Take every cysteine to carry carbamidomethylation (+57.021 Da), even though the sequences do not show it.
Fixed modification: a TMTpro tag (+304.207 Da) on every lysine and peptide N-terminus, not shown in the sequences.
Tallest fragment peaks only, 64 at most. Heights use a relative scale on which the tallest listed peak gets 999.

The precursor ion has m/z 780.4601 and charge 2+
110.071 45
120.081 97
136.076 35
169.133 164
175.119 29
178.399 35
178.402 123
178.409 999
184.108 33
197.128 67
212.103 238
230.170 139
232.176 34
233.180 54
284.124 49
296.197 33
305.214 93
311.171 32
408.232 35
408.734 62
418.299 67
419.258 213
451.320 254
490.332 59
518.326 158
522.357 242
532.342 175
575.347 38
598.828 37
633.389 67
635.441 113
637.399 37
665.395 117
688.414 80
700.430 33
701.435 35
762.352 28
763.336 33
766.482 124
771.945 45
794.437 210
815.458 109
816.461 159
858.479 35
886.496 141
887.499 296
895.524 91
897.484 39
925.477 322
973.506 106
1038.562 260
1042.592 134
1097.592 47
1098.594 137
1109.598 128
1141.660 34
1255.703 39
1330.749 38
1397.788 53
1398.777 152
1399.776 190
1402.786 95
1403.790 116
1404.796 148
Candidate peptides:
* NVFEMIAK - confident
Calculated monoisotopic mass: 1558.9038 Da; Share of listed intensity explained: 37%; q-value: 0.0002; Protein: DnaJ homolog subfamily C member 21 (DNAJC21, Q5F1R6); Organism: Homo sapiens
Fragment matches: b5 (925.477), b6 (1038.562), y1 (451.320), y2 (522.357), b1 (419.258), b4 (794.437), b2 (518.326), y6 (1042.592), b7 (1109.598), y4 (766.482), b3 (665.395), y3 (635.441), imm(F) (120.081), cleaved tag (305.214), y5 (895.524), a2 (490.332), prec-NH3(2+) (771.945), a5 (897.484), a3 (637.399), y7 (1141.660)

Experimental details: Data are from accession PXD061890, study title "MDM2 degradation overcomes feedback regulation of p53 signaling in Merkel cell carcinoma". Taxonomy: Homo sapiens. Proteolytic enzyme: trypsin. Which instrument and fragmentation? Orbitrap Fusion Lumos and HCD.